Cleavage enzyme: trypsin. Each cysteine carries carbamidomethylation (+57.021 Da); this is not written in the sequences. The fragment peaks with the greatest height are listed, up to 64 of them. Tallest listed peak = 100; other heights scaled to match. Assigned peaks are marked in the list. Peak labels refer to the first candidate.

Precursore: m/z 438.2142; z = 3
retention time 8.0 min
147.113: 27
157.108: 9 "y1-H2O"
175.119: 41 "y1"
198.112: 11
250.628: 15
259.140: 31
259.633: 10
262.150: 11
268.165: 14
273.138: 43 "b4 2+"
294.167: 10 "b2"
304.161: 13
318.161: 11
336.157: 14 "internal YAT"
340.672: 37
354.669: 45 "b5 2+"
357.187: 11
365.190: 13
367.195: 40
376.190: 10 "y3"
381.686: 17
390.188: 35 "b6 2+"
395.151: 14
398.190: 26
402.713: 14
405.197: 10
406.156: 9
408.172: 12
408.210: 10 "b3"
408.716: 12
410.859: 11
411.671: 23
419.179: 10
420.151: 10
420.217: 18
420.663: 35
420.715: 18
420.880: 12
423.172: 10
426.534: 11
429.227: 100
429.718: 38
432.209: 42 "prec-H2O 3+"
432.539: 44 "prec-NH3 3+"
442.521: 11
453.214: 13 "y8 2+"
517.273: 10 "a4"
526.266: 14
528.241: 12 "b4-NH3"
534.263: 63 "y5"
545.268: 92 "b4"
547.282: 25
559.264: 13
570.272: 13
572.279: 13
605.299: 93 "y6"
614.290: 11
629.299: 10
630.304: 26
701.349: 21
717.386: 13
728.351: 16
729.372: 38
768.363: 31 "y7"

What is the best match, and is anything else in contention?
RHNHYATGSNR
Confidence in the match: 99%
Competing matches: none found

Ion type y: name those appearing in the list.
y1, y3, y5, y6, y7 and y8.